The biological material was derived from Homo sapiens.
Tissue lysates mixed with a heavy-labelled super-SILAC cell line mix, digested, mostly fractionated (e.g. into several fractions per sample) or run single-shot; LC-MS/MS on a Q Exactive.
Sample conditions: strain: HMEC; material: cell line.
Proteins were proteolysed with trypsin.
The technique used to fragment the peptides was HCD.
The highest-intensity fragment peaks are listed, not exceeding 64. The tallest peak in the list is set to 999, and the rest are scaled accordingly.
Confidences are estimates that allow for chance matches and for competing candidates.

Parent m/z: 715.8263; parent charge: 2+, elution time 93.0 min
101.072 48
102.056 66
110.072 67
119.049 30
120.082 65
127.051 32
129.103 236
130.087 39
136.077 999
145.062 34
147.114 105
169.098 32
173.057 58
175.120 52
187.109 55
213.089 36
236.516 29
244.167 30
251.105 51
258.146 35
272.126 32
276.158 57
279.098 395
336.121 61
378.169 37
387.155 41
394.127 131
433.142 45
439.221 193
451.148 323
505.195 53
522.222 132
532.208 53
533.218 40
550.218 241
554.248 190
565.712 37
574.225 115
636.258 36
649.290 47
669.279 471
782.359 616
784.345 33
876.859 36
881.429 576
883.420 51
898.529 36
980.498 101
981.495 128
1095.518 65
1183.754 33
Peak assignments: y_1 +K = 147.114; y_2 +E = 276.158; y_3 +Y = 439.221; y_4 +D = 554.248; y_5 +N(+0.98) = 669.279; y_6 +I = 782.359; y_7 +V = 881.429; y_8 +V = 980.498; y_9 +D = 1095.518; b_2 +GD = 173.057; b_3 +Y = 336.121; b_4 +D = 451.148; b_5 +V = 550.218; b_6 +V = 649.290; y_1-H2O = 129.103; y_1-NH3 = 130.087; y_2-H2O = 258.146; b_4-H2O = 433.142; b_5-H2O = 532.208; a_2 = 145.062; a_5 = 522.222; int. DY-CO = 251.105; int. DY = 279.098; int. YDV = 378.169; int. DYD = 394.127; immonium E = 102.056; immonium Y = 136.077
Ranked matches:
1. GDYDVVIN(+0.98)DYEK (confidence 99%)
Mods: deamidation on N8; Chemical formula: C63H91N13O25; Precursor mass error: +9.2 ppm; Explained intensity: 82%; Bonds covered: 10 of 11; Protein match: Exocyst complex component 2 (EXOC2, Q96KP1); Protein's organism: Homo sapiens; Residues the ladder does not order: G1-D2